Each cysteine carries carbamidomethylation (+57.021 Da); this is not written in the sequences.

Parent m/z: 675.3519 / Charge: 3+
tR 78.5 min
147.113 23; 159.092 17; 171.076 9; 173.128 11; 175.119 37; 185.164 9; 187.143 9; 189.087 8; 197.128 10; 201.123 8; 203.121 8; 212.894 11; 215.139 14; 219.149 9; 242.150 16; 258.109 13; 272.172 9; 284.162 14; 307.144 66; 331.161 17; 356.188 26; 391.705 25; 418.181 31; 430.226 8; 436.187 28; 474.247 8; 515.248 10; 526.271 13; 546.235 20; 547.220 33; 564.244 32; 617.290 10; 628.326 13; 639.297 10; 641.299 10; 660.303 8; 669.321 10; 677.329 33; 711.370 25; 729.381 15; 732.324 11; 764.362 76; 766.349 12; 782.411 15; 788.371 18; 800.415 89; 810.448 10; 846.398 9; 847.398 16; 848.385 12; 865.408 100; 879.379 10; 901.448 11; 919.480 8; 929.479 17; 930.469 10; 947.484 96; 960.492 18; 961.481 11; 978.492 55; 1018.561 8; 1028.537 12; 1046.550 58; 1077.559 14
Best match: KSDPSLTAFVLTSLQECK
Posterior probability: 0.99
Chemical formula: C88H146N22O30S; Theoretical neutral mass: 2023.0296 Da; Mass error: +2.1 ppm; Cleavages seen: 14 of 17; Residues the ladder does not order: K1-D3, P4-S5
What each peak is:
y7 865.408
b9 947.484
b8 800.415
y6 764.362
y2 307.144
b10 1046.550
y8 978.492
y5 677.329
y4-NH3 547.220
y4 564.244
y3-H2O 418.181
y3 436.187
b7-H2O++ 356.188
b7-H2O 711.370
b8-H2O++ 391.705
y1 147.113
y4-H2O 546.235
y8-H2O 960.492
b9-H2O 929.479
b3 331.161
y7-H2O 847.398
internal-LQ 242.150
b8-H2O 782.411
b7 729.381
y9 1077.559
internal-LT 215.139
b6 628.326
internal-QE 258.109
y7-NH3 848.385
b10-H2O 1028.537
internal-SL-CO 173.128
internal-LT-H2O 197.128
b5 515.248
internal-TS-H2O 171.076
internal-LT-CO 187.143
internal-SL 201.123
b9++ 474.247
internal-TS 189.087
a10 1018.561
y5-NH3 660.303

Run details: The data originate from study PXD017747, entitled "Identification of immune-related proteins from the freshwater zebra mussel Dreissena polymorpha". Sample origin: Dreissena polymorpha. Peptides were produced with trypsin as the protease. Instrument for these spectra: Q Exactive HF.